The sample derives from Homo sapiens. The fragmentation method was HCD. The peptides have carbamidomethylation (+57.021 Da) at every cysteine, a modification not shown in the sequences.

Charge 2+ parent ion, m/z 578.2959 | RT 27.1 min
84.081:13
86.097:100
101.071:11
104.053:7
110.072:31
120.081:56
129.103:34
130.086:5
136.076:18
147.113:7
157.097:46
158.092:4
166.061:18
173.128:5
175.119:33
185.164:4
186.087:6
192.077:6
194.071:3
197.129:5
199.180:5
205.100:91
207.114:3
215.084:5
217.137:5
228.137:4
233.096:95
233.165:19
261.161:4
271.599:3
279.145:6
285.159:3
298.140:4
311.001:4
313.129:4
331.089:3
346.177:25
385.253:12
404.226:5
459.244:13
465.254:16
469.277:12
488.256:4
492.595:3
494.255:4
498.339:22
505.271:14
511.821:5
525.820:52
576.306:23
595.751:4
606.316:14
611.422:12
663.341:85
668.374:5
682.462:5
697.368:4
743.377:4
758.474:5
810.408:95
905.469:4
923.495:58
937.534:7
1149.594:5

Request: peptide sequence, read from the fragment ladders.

Since the precursor at m/z 578.2959 has charge 2+, its neutral mass is 1154.577 Da.

The y-ion series, read from the C-terminus, with a start of 19.018 (water plus a proton):
y1 175.119: +156.101 = R
y3 404.226: +229.107 = tentatively Q + T, order unknown
y4 505.271: +101.045 = T
y5 576.306: +71.035 = A
y6 663.341: +87.035 = S
y7 810.408: +147.067 = F
y8 923.495: +113.087 = L/I
Spacing between the final y ion and MH+: 232.09 = tentatively M + T, order unknown

Reading the b ions from the N-terminus, with a proton (1.007) as the start:
b2 233.096: +232.089 = tentatively M + T, order unknown
b3 346.177: +113.081 = L/I

The steps fix <gap 232.089>LFSAT<gap 229.107>R, where a mass stands for residues that they leave open. Any L could be I.

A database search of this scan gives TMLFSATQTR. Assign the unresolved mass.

The gap of 232.089 is TM, calculated 232.088.
The gap of 229.107 is QT, calculated 229.106.
Calculated mass 1154.575 Da; observed 1154.577 Da.

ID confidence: 99%
Ions assigned:
immonium L/I: 86.097
immonium Q: 101.071
immonium M: 104.053
immonium F: 120.081
y1-NH3: 158.092
y1: 175.119
a2: 205.100
b2-H2O: 215.084
b2: 233.096
int LF-CO: 233.165
int LF: 261.161
b3: 346.177
y3: 404.226
y4: 505.271
y5: 576.306
y6: 663.341
y7: 810.408
y8-H2O: 905.469
y8: 923.495